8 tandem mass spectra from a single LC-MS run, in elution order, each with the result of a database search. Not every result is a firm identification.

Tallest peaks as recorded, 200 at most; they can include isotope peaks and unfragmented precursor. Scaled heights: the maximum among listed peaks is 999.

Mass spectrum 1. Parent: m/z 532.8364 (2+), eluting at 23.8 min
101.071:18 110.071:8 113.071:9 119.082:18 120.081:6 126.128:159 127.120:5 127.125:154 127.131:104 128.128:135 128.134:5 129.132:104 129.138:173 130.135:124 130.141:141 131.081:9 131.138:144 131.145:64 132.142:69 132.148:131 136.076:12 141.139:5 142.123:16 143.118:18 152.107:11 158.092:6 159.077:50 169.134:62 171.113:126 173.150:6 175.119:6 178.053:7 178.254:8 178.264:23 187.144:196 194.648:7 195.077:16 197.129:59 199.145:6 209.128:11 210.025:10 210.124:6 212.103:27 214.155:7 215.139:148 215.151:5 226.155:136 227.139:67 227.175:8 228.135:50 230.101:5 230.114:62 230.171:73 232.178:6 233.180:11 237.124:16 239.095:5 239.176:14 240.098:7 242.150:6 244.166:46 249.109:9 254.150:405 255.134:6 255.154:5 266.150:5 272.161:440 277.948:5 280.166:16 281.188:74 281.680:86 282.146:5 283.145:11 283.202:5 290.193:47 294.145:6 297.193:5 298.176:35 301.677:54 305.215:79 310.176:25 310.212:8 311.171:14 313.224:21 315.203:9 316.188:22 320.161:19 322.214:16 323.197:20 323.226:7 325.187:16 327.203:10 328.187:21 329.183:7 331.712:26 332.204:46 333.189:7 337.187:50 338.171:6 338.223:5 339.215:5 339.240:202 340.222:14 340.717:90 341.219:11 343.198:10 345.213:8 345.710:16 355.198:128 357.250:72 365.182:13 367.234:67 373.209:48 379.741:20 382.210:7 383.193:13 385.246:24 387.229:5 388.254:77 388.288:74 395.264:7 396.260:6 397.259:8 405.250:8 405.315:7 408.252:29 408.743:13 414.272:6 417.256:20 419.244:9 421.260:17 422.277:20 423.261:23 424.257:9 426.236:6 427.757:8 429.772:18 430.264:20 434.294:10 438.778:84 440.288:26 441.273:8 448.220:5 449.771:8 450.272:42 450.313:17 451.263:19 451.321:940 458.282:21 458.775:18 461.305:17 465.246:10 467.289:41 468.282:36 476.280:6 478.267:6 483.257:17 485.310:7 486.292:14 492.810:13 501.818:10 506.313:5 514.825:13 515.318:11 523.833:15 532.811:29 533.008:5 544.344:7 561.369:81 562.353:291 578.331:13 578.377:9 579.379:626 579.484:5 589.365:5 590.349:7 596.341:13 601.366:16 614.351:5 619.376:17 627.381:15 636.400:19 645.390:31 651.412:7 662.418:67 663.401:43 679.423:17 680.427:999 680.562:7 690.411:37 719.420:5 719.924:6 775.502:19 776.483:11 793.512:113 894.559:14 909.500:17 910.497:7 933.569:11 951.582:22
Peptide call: LGTLTQK(tmtpro)
Confidence: 0.99
Modified residues: a TMTpro tag on K7
Bonds covered: 6 of 6
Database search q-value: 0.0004
Measured neutral mass: 1063.658 Da
Marked peaks:
ion	m/z
y1	451.321
y2	579.379
y3	680.427
y4	793.512
y4(2+)	397.259
y5	894.559
y6	951.582
b2	171.113
b3	272.161
b4	385.246
b5	486.292
b6	614.351
y1-NH3	434.294
y2-H2O	561.369
y2-NH3	562.353
y3-H2O	662.418
y3-NH3	663.401
y4-H2O	775.502
y4-NH3	776.483
y4-H2O(2+)	388.254
y5-H2O(2+)	438.778
y6-H2O	933.569
y6-H2O(2+)	467.289
b3-H2O	254.150
b4-H2O	367.234
b5-H2O	468.282
b6-H2O	596.341
a2	143.118
a3	244.166
a4	357.250
parent-H2O(2+)	523.833
int. GT-CO	131.081
int. GT	159.077
int. TL-CO	187.144
int. TL-H2O	197.129
int. TQ-H2O	212.103
int. TL	215.139
int. TQ	230.114
int. TLT-H2O	298.176
int. TLT	316.188
int. LTQ-H2O	325.187
int. LTQ	343.198
int. GTLT	373.209
Q immonium	101.071
whole tag	305.215
tag reporter	126.128
tag reporter	127.120
tag reporter	127.125
tag reporter	127.131
tag reporter	128.128
tag reporter	128.134
tag reporter	129.132
tag reporter	129.138
tag reporter	130.135
tag reporter	130.141
tag reporter	131.138
tag reporter	131.145
tag reporter	132.142
tag reporter	132.148
b3-H2O isotope	255.154

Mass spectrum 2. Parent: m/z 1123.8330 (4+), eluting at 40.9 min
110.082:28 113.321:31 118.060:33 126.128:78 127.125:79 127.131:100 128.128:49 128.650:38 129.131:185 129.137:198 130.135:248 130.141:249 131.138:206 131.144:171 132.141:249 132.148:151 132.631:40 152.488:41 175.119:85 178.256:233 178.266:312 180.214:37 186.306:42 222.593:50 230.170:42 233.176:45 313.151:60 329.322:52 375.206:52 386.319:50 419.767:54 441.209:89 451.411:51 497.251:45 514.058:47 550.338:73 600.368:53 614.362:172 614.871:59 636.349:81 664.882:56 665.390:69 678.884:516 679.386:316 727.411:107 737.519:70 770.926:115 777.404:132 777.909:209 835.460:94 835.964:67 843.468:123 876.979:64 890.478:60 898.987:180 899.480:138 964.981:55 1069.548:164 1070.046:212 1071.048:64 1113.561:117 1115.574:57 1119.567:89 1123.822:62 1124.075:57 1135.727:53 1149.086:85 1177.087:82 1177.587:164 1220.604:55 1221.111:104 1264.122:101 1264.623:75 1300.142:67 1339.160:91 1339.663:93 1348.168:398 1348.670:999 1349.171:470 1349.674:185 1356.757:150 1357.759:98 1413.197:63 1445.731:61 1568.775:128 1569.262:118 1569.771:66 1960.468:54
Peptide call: no confident match
Measured neutral mass: 4491.303 Da

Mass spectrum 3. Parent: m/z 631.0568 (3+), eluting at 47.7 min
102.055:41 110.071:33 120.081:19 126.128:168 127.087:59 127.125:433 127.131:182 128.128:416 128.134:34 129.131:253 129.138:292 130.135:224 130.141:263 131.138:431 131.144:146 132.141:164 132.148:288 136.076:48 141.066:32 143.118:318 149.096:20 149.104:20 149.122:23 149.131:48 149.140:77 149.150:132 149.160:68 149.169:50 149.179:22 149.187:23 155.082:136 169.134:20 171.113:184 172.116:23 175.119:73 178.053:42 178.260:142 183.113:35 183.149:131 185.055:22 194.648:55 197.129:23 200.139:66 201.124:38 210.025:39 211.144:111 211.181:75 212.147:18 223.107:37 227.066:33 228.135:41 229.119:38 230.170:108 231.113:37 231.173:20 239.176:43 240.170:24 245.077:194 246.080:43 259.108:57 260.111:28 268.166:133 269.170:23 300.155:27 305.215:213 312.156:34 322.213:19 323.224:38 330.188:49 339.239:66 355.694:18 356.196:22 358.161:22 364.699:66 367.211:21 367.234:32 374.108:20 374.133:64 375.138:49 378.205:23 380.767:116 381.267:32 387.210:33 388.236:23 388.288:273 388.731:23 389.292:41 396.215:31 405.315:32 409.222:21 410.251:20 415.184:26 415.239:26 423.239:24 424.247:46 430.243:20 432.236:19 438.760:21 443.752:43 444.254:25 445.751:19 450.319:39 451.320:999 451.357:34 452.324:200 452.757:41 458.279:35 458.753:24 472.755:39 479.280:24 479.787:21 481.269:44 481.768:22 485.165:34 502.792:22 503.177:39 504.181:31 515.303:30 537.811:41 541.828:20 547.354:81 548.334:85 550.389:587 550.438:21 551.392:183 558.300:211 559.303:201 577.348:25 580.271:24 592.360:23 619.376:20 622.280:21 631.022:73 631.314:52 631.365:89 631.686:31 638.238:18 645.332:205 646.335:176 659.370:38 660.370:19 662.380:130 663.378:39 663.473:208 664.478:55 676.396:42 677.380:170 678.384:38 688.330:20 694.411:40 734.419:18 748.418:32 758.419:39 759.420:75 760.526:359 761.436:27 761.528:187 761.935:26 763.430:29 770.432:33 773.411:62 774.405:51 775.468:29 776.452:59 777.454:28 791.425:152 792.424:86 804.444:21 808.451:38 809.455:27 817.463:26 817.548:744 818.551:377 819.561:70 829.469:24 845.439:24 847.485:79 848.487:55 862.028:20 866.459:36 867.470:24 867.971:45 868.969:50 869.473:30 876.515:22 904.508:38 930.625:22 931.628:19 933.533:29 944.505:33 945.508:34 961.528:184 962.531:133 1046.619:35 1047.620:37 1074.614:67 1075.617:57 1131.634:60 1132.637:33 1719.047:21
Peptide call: AVEDK(tmtpro)NIGPLVK(tmtpro)
Confidence: 0.99
Modified residues: a TMTpro tag on K5 and a TMTpro tag on K12
Bonds covered: 10 of 11
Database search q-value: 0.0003
Measured neutral mass: 1890.149 Da
Marked peaks:
ion	m/z
y1	451.320
y2	550.389
y3	663.473
y4	760.526
y4(2+)	380.767
y5	817.548
y6	930.625
b2	171.113
b3	300.155
b4	415.184
b5	847.485
b5(2+)	424.247
b6	961.528
b6(2+)	481.269
b7	1074.614
b7(2+)	537.811
b8	1131.634
b5-H2O	829.469
b5-H2O(2+)	415.239
b6-NH3	944.505
b6-NH3(2+)	472.755
b10-H2O(2+)	662.380
a2	143.118
a6	933.533
a7	1046.619
int. GP-CO	127.087
int. GP	155.082
int. PL-CO	183.149
int. NI-CO	200.139
int. VE-CO	201.124
int. PL	211.144
int. ED-H2O	227.066
int. NI	228.135
int. VE	229.119
int. ED	245.077
int. IGP	268.166
int. GPLV	367.234
int. K(tmtpro)N	547.354
int. DK(tmtpro)	548.334
int. EDK(tmtpro)-H2O	659.370
int. EDK(tmtpro)	677.380
int. DK(tmtpro)NI	775.468
int. VEDK(tmtpro)	776.452
int. EDK(tmtpro)N	791.425
E immonium	102.055
whole tag	305.215
tag reporter	126.128
tag reporter	127.125
tag reporter	127.131
tag reporter	128.128
tag reporter	128.134
tag reporter	129.131
tag reporter	129.138
tag reporter	130.135
tag reporter	130.141
tag reporter	131.138
tag reporter	131.144
tag reporter	132.141
tag reporter	132.148
b2 isotope	172.116
int. PL isotope	212.147
int. ED isotope	246.080
int. IGP isotope	269.170
y4(2+) isotope	381.267
y1 isotope	452.324
b6(2+) isotope	481.768
y2 isotope	551.392
int. EDK(tmtpro)-H2O isotope	660.370
y3 isotope	664.478
int. EDK(tmtpro) isotope	678.384
y4 isotope	761.528
int. VEDK(tmtpro) isotope	777.454
int. EDK(tmtpro)N isotope	792.424
y5 isotope	818.551
y5 2nd isotope	819.561
b5 isotope	848.487
y6 isotope	931.628
b6-NH3 isotope	945.508
b6 isotope	962.531
a7 isotope	1047.620
b7 isotope	1075.617
b8 isotope	1132.637

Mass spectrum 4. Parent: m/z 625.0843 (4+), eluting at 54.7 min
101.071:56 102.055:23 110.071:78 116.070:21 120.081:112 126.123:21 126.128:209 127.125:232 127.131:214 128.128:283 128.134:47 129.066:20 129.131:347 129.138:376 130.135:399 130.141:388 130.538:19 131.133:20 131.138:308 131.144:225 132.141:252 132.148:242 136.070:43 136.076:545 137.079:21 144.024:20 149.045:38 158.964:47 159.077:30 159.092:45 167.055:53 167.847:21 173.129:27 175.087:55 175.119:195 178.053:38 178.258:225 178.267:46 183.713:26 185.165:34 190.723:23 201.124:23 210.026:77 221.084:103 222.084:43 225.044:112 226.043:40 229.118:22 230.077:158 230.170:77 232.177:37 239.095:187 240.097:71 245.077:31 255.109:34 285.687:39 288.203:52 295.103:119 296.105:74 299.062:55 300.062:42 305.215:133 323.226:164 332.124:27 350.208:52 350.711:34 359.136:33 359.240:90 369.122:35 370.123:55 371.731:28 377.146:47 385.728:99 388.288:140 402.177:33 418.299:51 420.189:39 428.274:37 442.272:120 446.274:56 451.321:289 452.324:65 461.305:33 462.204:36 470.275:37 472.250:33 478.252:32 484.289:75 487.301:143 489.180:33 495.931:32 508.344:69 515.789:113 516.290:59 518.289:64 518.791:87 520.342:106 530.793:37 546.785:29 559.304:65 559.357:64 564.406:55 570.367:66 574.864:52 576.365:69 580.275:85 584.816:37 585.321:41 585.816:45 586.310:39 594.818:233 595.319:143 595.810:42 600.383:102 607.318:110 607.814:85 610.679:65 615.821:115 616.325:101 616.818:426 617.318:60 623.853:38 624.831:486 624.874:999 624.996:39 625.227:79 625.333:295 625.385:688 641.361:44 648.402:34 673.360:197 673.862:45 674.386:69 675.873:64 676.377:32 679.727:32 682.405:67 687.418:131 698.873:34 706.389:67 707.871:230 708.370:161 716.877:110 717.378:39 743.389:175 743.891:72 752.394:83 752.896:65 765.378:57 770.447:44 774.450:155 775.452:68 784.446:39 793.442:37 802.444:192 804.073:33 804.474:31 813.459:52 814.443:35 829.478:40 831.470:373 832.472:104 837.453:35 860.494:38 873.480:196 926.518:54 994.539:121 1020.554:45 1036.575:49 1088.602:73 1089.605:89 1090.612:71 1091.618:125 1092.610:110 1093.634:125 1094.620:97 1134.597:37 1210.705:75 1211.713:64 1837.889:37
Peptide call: K(tmtpro)HEALM(ox)SDLSAYGSSIQALR
Confidence: 0.85
Alternative assignments: (tmtpro)-KHEALM(ox)SDLSAYGSSIQALR [0.15]
Modified residues: a TMTpro tag on K1 and oxidation on M6
Bonds covered: 18 of 19
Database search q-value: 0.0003
Measured neutral mass: 2496.308 Da
Marked peaks for the first candidate:
ion	m/z
y1	175.119
y2	288.203
y3	359.240
y4	487.301
y5	600.383
y6	687.418
y7	774.450
y8	831.470
y9	994.539
b2	570.367
b2(2+)	285.687
b3(2+)	350.208
b4	770.447
b4(2+)	385.728
b5(2+)	442.272
b6(2+)	515.789
b7(2+)	559.304
b8(2+)	616.818
b9(2+)	673.360
b10(2+)	716.877
b10(3+)	478.252
b11(2+)	752.394
y4-NH3	470.275
y8-H2O	813.459
y8-NH3	814.443
y11-H2O	1134.597
b10-H2O(2+)	707.871
b11-H2O(2+)	743.389
Q immonium	101.071
E immonium	102.055
H immonium	110.071
Y immonium	136.076
whole tag	305.215
tag reporter	126.123
tag reporter	126.128
tag reporter	127.125
tag reporter	127.131
tag reporter	128.128
tag reporter	128.134
tag reporter	129.131
tag reporter	129.138
tag reporter	130.135
tag reporter	130.141
tag reporter	131.133
tag reporter	131.138
tag reporter	131.144
tag reporter	132.141
tag reporter	132.148
Y immonium isotope	137.079
b3(2+) isotope	350.711
b6(2+) isotope	516.290
b8(2+) isotope	617.318
b9(2+) isotope	673.862
b10-H2O(2+) isotope	708.370
b10(2+) isotope	717.378
b11-H2O(2+) isotope	743.891
b11(2+) isotope	752.896
y7 isotope	775.452
y8 isotope	832.472

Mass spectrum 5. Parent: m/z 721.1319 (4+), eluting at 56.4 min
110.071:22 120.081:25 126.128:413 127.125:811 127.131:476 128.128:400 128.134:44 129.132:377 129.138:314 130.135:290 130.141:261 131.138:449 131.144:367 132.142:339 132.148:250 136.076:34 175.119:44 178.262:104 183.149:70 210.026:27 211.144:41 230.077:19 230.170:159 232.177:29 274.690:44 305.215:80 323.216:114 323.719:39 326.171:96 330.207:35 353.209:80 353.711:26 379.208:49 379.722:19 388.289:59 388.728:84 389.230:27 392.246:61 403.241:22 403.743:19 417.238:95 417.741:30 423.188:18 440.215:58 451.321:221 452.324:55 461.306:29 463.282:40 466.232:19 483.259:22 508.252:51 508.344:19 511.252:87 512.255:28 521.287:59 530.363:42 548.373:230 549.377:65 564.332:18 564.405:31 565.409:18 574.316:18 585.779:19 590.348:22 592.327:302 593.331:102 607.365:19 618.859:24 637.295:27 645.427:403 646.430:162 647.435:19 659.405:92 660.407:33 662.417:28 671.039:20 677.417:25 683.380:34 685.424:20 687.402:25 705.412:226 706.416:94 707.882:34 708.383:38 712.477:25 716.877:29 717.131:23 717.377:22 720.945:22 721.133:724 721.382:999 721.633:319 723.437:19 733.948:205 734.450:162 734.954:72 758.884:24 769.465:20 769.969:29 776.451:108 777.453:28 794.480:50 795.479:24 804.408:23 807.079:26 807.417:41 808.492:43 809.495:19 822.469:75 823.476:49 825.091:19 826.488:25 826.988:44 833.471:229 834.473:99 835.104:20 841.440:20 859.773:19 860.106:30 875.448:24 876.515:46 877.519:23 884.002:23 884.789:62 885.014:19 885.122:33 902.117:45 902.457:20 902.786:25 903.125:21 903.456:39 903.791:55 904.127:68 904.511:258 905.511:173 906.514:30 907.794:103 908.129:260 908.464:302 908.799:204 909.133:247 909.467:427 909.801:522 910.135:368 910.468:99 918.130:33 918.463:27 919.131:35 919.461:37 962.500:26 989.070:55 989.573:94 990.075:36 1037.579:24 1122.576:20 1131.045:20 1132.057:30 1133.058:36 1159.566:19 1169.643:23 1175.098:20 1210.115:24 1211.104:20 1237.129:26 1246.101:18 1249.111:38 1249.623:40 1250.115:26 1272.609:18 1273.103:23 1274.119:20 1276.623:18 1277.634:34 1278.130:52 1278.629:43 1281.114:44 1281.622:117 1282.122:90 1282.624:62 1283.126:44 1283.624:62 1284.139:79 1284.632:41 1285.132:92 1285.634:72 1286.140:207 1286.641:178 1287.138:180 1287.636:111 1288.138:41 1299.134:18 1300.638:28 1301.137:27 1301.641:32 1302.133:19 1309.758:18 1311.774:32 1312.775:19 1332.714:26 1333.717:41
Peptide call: (tmtpro)-SAET(-h2o)EK(tmtpro)EMANMK(tmtpro)EEFGR
Confidence: 0.20
Alternative assignments: (tmtpro)-SAETE(-h2o)K(tmtpro)EMANMK(tmtpro)EEFGR [0.15]
Measured neutral mass: 2880.498 Da
Marked peaks for the first candidate:
ion	m/z
y1	175.119
y3	379.208
y4	508.252
y5	637.295
y10(2+)	758.884
y15(2+)	1210.115
y15(3+)	807.079
b1	392.246
b2	463.282
b3	592.327
b5	804.408
b6(2+)	618.859
b7(2+)	683.380
b10(2+)	841.440
b14(3+)	835.104
y16-NH3(2+)	1237.129
b3-H2O	574.316
a3	564.332
parent-NH3(4+)	716.877
parent(4+)	721.133
F immonium	120.081
whole tag	305.215
tag reporter	126.128
tag reporter	127.125
tag reporter	127.131
tag reporter	128.128
tag reporter	128.134
tag reporter	129.132
tag reporter	129.138
tag reporter	130.135
tag reporter	130.141
tag reporter	131.138
tag reporter	131.144
tag reporter	132.142
tag reporter	132.148
b3 isotope	593.331
parent-NH3(4+) isotope	717.131
parent-NH3(4+) 2nd isotope	717.377
parent(4+) isotope	721.382
parent(4+) 2nd isotope	721.633
y15(3+) isotope	807.417

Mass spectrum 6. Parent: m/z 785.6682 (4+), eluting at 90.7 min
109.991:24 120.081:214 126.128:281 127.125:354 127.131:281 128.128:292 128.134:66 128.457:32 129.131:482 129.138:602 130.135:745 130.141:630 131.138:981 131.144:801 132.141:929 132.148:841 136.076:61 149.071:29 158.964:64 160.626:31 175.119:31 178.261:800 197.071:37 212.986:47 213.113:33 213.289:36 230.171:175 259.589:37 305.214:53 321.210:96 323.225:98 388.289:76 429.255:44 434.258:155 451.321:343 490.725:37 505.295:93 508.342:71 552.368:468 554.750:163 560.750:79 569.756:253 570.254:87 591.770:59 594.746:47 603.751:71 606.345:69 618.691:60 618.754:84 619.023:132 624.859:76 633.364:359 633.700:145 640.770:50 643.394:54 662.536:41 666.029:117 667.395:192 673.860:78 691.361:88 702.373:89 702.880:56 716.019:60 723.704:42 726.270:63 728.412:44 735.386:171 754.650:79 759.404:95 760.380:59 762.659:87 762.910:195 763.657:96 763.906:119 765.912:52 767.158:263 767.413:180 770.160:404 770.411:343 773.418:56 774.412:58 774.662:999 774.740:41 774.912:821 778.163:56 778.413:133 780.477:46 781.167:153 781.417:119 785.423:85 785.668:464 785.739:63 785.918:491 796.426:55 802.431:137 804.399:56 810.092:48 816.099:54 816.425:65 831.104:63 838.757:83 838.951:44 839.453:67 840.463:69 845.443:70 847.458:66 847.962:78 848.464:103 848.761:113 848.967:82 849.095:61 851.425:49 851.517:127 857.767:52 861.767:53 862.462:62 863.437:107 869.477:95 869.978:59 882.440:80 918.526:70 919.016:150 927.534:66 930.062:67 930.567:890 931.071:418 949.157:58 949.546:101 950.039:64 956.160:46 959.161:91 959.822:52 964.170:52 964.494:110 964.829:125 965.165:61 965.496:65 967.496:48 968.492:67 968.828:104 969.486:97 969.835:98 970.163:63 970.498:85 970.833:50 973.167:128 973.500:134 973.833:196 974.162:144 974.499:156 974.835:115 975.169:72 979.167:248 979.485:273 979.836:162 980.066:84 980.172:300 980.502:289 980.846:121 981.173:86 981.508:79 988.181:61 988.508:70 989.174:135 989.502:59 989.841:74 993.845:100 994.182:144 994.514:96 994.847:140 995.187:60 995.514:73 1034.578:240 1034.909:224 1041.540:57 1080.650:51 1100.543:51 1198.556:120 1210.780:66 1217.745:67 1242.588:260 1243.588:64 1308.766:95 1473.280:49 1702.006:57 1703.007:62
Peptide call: no confident match
Measured neutral mass: 3138.644 Da

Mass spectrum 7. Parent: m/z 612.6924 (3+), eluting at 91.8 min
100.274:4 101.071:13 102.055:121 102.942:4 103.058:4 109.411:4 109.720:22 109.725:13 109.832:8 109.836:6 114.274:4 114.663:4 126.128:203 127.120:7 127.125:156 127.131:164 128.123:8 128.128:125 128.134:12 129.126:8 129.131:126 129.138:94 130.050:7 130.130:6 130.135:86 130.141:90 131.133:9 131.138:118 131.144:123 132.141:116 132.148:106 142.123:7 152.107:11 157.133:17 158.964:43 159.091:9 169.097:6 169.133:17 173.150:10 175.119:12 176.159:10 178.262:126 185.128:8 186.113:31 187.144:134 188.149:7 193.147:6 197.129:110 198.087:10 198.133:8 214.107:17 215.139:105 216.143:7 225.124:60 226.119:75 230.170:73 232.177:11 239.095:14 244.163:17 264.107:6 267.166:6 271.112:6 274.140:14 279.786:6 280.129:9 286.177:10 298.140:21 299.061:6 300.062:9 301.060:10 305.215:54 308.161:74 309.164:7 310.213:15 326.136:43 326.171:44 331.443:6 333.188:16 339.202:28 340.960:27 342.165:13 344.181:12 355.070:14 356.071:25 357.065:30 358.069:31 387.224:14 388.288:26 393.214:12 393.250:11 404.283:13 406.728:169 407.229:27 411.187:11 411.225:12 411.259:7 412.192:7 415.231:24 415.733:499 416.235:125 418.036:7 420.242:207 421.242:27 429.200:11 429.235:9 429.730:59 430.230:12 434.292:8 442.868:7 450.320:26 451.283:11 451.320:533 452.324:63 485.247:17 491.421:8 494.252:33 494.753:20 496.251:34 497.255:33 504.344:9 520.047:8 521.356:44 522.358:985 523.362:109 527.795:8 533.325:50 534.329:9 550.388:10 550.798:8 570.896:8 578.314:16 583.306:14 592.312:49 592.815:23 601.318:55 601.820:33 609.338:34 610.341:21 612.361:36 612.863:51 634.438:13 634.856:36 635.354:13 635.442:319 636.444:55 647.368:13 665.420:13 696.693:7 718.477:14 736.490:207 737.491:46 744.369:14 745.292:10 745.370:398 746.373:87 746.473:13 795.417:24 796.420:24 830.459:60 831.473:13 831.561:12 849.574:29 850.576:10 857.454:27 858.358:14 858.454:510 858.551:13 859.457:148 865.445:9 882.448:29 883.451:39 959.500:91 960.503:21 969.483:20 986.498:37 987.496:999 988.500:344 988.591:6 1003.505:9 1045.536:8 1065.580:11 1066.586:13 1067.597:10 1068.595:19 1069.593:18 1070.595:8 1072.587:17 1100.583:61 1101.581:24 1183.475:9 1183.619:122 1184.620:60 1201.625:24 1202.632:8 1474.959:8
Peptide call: (tmtpro)-DID(-h2o)DLELTLAK(tmtpro)
Confidence: 0.45
Alternative assignments: (tmtpro)-DIDD(-h2o)LELTLAK(tmtpro) [0.45]
Measured neutral mass: 1835.055 Da
Marked peaks for the first candidate:
ion	m/z
y1	451.320
y2	522.358
y3	635.442
y4	736.490
y5	849.574
b1	420.242
b2	533.325
b4	745.370
b5	858.454
b6	987.496
b7	1100.583
b8	1201.625
y1-NH3	434.292
y2-H2O	504.344
y4-H2O	718.477
y5-H2O	831.561
b6-H2O	969.483
b8-H2O	1183.619
a5	830.459
a6	959.500
a7	1072.587
int. LA-CO	157.133
int. LA	185.128
int. LT-CO	187.144
int. LT-H2O	197.129
int. LT	215.139
int. TLA	286.177
int. ID(-h2o)D	326.136
int. ELT-H2O	326.171
int. ELT	344.181
E immonium	102.055
whole tag	305.215
tag reporter	126.128
tag reporter	127.120
tag reporter	127.125
tag reporter	127.131
tag reporter	128.123
tag reporter	128.128
tag reporter	128.134
tag reporter	129.126
tag reporter	129.131
tag reporter	129.138
tag reporter	130.130
tag reporter	130.135
tag reporter	130.141
tag reporter	131.133
tag reporter	131.138
tag reporter	131.144
tag reporter	132.141
tag reporter	132.148
E immonium isotope	103.058
int. LT-CO isotope	188.149
int. LT-H2O isotope	198.133
int. LT isotope	216.143
b1 isotope	421.242
y1 isotope	452.324
y2 isotope	523.362
b2 isotope	534.329
y3 isotope	636.444
y4 isotope	737.491
b4 isotope	746.373
y5 isotope	850.576
b5 isotope	859.457
a6 isotope	960.503
b6 isotope	988.500
b7 isotope	1101.581
b8-H2O isotope	1184.620
b8 isotope	1202.632

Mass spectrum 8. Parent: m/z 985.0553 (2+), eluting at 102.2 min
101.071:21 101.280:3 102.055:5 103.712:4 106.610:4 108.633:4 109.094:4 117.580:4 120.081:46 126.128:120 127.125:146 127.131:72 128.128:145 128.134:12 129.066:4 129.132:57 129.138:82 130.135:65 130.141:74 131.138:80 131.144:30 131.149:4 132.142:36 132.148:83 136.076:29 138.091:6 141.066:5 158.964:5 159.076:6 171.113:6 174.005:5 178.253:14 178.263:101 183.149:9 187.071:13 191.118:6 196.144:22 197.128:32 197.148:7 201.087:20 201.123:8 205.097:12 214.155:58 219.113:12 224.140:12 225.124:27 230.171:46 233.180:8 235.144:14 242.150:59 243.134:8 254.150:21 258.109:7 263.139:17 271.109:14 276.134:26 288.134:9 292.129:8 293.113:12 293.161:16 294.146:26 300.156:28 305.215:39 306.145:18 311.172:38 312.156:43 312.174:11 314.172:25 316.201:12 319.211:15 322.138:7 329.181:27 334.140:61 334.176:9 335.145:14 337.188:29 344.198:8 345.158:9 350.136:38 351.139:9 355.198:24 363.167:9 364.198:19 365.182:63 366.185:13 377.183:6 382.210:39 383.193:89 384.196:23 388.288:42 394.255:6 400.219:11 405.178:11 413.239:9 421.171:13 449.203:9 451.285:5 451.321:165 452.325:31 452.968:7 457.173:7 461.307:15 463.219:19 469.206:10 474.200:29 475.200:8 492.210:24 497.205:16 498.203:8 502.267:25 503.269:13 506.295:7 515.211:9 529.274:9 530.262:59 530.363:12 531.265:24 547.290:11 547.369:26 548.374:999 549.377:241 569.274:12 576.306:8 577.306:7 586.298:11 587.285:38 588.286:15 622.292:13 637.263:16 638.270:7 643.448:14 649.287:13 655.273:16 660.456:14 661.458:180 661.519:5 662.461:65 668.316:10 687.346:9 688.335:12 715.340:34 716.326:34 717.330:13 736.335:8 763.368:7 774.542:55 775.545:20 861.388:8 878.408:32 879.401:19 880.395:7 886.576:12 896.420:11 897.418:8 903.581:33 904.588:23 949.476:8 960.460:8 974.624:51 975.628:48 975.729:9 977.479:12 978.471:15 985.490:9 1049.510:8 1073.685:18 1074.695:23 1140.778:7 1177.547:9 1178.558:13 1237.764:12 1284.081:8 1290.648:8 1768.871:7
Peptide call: QLSAFGEYVAEILPK(tmtpro)
Confidence: 0.99
Modified residues: a TMTpro tag on K15
Bonds covered: 11 of 14
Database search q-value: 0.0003
Measured neutral mass: 1968.096 Da
Marked peaks:
ion	m/z
y1	451.321
y2	548.374
y3	661.458
y4	774.542
y5	903.581
y6	974.624
y7	1073.685
b2	242.150
b3	329.181
b4	400.219
b5	547.290
b8	896.420
y2-H2O	530.363
y3-H2O	643.448
b2-H2O	224.140
b2-NH3	225.124
b3-H2O	311.172
b3-NH3	312.156
b4-H2O	382.210
b4-NH3	383.193
b5-H2O	529.274
b5-NH3	530.262
b6-H2O	586.298
b6-NH3	587.285
b7-H2O	715.340
b7-NH3	716.326
b8-H2O	878.408
b9-H2O	977.479
b9-NH3	978.471
b11-H2O	1177.547
b12-H2O	1290.648
a1	101.071
a2	214.155
int. SA-H2O	141.066
int. SA	159.076
int. VA	171.113
int. GE	187.071
int. AF-CO	191.118
int. AE	201.087
int. LS	201.123
int. FG	205.097
int. AF	219.113
int. YV-CO	235.144
int. EI	243.134
int. YV	263.139
int. AFG	276.134
int. SAF-H2O	288.134
int. EY	293.113
int. VAE	300.156
int. SAF	306.145
int. AEI	314.172
int. FGE	334.140
int. YVA	334.176
int. GEY	350.136
int. SAFG	363.167
int. AFGE	405.178
int. VAEI	413.239
int. GEYV	449.203
int. EYVA	463.219
int. FGEY	497.205
E immonium	102.055
F immonium	120.081
Y immonium	136.076
whole tag	305.215
tag reporter	126.128
tag reporter	127.125
tag reporter	127.131
tag reporter	128.128
tag reporter	128.134
tag reporter	129.132
tag reporter	129.138
tag reporter	130.135
tag reporter	130.141
tag reporter	131.138
tag reporter	131.144
tag reporter	131.149
tag reporter	132.142
tag reporter	132.148
b3-H2O isotope	312.174
int. FGE isotope	335.145
int. GEY isotope	351.139
b4-NH3 isotope	384.196
y1 isotope	452.325
int. FGEY isotope	498.203
b5-NH3 isotope	531.265
y2 isotope	549.377
b6-NH3 isotope	588.286
y3 isotope	662.461
b7-NH3 isotope	717.330
y4 isotope	775.545
b8 isotope	897.418
y5 isotope	904.588
y6 isotope	975.628
y7 isotope	1074.695
b11-H2O isotope	1178.558

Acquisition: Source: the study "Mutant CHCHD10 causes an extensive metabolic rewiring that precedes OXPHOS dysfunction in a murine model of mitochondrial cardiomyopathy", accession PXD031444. The analysed material came from Mus musculus. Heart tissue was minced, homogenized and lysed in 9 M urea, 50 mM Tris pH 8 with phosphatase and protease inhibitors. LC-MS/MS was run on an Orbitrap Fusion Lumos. Conditions of this sample: material: heart. Enzyme: trypsin. Acquired on Orbitrap Fusion Lumos with HCD.